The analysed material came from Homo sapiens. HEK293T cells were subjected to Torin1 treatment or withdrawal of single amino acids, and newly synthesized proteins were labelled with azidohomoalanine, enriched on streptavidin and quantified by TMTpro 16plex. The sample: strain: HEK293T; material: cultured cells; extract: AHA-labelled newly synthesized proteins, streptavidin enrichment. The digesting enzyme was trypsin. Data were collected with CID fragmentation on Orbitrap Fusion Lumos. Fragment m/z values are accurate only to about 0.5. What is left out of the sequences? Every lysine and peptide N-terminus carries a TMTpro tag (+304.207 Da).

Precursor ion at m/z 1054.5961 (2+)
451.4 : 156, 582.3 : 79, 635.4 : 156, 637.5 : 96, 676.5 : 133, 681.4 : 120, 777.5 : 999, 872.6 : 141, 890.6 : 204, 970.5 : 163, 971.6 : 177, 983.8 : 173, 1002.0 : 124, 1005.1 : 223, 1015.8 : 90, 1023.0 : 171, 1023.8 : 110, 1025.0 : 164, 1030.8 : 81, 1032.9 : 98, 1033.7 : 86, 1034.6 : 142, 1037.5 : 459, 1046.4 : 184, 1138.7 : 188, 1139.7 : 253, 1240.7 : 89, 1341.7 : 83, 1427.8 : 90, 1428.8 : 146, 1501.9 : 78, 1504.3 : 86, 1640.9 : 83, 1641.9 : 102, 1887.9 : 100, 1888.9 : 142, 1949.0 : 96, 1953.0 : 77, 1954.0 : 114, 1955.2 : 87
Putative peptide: YNVSTTPYLQSVK
Chance of being right: 99%
Also possible: n/a
Calculated mass: 2107.1811 Da
Mass error: -1.6 ppm
Share of listed intensity explained: 17%
Backbone bonds with an ion: 6 of 12
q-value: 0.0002
Protein: Cytoskeleton-associated protein 2 (CKAP2, Q8WWK9)
Residues: 592-604
Observed mass: 2107.178 Da
Residues whose order the peaks leave open: S4-T6, P7-Q10, S11-V12
Assigned peaks: 1138.7 = y7; 970.5 = b6; 451.4 = y1; 681.4 = b3; 1641.9 = y12 M+1; 637.5 = y3; 1427.8 = y10; 1640.9 = y12; 582.3 = b2